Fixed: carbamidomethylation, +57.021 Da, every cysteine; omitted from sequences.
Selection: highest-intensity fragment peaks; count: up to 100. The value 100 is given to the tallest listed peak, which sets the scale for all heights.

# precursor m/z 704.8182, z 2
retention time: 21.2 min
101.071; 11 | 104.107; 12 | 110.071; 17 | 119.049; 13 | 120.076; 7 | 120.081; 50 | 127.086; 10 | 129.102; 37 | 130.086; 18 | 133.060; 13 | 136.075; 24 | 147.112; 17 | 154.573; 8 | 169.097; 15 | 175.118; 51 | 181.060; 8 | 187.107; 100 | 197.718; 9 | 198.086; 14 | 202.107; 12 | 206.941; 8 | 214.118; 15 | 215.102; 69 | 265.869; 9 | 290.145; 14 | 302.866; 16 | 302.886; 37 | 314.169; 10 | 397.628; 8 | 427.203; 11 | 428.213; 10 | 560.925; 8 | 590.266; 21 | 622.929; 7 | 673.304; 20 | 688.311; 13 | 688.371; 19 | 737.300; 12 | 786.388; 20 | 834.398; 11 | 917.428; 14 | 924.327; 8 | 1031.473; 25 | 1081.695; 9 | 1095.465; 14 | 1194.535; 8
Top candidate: DVVNMLM(ox)YHDR (confidence 0.75); DVVNM(ox)LMYHDR (confidence 0.25)
Positional isomers that this scan does not fully resolve.
Species: Mus musculus
Peak labels (top candidate):
  187.107 a_2
  215.102 b_2
  175.118 y_1
  1031.473 y_8-CH4SO
  136.075 imm Y
  590.266 y_4
  673.304 y_5-CH4SO
  786.388 y_6-CH4SO
  110.071 imm H
  214.118 int. VN
  290.145 y_2
  1095.465 y_8
  917.428 y_7-CH4SO
  737.300 y_5
  427.203 y_3
  428.213 b_4
  314.169 b_3
  1194.535 y_9

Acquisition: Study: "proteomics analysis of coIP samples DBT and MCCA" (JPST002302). Derived from Mus musculus. Sample details: genotype: wild type; treatment: IgG control pull-down. Proteins were cut into peptides with trypsin. How were the spectra acquired? On Q Exactive, using HCD.